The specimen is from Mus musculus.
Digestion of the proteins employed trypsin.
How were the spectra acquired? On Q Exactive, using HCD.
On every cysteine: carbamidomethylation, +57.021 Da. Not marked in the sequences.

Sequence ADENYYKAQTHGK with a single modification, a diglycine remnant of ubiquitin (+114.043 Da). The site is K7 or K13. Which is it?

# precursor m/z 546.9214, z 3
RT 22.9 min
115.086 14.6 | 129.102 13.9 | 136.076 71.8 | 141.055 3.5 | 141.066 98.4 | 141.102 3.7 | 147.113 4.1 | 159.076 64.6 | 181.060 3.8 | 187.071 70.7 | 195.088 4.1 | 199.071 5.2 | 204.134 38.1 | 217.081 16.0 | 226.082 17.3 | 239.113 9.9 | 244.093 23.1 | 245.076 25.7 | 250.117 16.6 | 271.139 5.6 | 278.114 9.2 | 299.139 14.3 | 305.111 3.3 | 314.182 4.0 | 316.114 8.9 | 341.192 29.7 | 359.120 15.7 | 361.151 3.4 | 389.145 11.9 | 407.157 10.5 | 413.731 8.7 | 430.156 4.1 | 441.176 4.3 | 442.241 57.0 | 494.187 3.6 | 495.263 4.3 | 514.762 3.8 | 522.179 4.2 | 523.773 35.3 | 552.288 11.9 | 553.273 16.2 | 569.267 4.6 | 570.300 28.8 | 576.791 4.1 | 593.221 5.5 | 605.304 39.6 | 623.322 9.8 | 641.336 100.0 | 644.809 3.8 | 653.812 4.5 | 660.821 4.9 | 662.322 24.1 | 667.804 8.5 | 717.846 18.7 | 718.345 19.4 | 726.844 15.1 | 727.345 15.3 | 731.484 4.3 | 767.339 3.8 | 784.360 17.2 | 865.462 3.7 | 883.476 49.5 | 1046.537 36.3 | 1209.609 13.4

It is on K7, making the peptide ADENYYK(gg)AQTHGK. K7, not K13, is consistent with y2 at 204.134, y3 at 341.192 and y6 at 641.336.

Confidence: 99%
Fragment annotation: 147.113 [y1]; 204.134 [y2]; 341.192 [y3]; 442.241 [y4]; 570.300 [y5]; 641.336 [y6]; 883.476 [y7]; 1046.537 [y8]; 523.773 [y8++]; 1209.609 [y9]; 605.304 [y9++]; 662.322 [y10++]; 726.844 [y11++]; 784.360 [y12++]; 187.071 [b2]; 316.114 [b3]; 430.156 [b4]; 593.221 [b5]; 129.102 [y1-H2O]; 552.288 [y5-H2O]; 553.273 [y5-NH3]; 623.322 [y6-H2O]; 865.462 [y7-H2O]; 514.762 [y8-H2O++]; 653.812 [y10-NH3++]; 717.846 [y11-H2O++]; 159.076 [a2]; 195.088 [int HG]; 217.081 [int DE-CO]; 226.082 [int EN-H2O]; 239.113 [int TH]; 244.093 [int EN]; 245.076 [int DE]; 250.117 [int NY-CO]; 278.114 [int NY]; 314.182 [int K(gg)A]; 359.120 [int DEN]; 389.145 [int ENY-H2O]; 407.157 [int ENY]; 441.176 [int NYY]; 522.179 [int DENY]; 136.076 [Y immonium]; 718.345 [y11-H2O++ isotope]; 727.345 [y11++ isotope]